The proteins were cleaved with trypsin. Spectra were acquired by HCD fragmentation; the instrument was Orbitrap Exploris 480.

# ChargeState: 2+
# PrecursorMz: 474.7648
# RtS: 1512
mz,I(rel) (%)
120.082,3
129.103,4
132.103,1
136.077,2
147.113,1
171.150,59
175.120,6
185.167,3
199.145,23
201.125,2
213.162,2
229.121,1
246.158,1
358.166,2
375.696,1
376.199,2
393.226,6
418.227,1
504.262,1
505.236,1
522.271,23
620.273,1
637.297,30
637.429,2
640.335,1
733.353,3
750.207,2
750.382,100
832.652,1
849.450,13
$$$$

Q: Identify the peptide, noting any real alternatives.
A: VVLDEFAR - 0.99

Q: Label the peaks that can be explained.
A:
ion	m/z
y1+	175.120
y2+	246.158
y3+	393.226
y4+	522.271
y5+	637.297
y6+	750.382
y6++	375.696
y7+	849.450
b2+	199.145
y3-NH3+	376.199
y4-H2O+	504.262
y5-NH3+	620.273
y6-NH3+	733.353
a2+	171.150
int. VL-CO	185.167
int. LD-CO	201.125
int. VL	213.162
int. LD	229.121
int. LDE	358.166
int. LDEF	505.236
Imm-F	120.082

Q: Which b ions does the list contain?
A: b2.

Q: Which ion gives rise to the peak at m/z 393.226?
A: The ion observed at m/z 393.226 is y3+. It represents the last 3 residues (FAR), charge 1+.

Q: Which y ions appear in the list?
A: y1, y2, y3, y4, y5, y6 and y7.